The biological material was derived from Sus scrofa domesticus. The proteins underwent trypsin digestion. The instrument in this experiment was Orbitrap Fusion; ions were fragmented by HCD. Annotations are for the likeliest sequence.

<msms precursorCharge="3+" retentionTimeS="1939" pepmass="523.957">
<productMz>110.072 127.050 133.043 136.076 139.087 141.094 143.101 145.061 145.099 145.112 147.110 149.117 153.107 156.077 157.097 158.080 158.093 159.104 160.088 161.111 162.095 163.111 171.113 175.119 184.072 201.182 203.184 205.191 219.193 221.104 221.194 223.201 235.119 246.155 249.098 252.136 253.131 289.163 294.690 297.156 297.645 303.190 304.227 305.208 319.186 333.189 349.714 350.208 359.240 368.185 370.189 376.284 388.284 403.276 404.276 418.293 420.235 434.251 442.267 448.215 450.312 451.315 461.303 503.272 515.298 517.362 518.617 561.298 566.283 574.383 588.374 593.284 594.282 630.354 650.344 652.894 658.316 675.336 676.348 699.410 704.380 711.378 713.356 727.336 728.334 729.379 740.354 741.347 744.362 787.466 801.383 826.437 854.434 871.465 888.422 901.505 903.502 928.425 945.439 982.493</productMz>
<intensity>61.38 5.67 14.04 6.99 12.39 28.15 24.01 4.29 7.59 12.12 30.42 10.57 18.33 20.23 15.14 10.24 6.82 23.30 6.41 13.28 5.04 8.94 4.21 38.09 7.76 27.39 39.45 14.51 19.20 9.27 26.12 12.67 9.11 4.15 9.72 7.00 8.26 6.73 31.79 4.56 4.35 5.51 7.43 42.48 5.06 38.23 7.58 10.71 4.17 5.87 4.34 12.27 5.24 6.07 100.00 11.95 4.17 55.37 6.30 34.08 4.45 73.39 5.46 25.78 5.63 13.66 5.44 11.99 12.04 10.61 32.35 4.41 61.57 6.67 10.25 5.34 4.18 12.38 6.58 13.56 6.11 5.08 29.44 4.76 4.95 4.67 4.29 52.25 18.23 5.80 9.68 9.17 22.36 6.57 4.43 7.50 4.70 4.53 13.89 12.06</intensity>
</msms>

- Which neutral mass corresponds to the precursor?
  Applying (m/z − 1.00728) × 3 yields 1568.849 Da.

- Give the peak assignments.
  451.315: y(1) +K[iTRAQ8plex]; 588.374: y(2) +H; 294.690: y(2)(2+); 434.251: b(1) +[iTRAQ8plex]-E; 594.282: b(2) +C[Carbamidomethyl]; 741.347: b(3) +F; 854.434: b(4) +L; 982.493: b(5) +Q; 699.410: y(3)-17; 350.208: y(3)-17(2+); 566.283: a(2); 713.356: a(3); 826.437: a(4); 110.072: H immonium; 133.043: C(cam) immonium

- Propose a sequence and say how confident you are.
  [iTRAQ8plex]-EC[Carbamidomethyl]FLQHK[iTRAQ8plex] (0.98)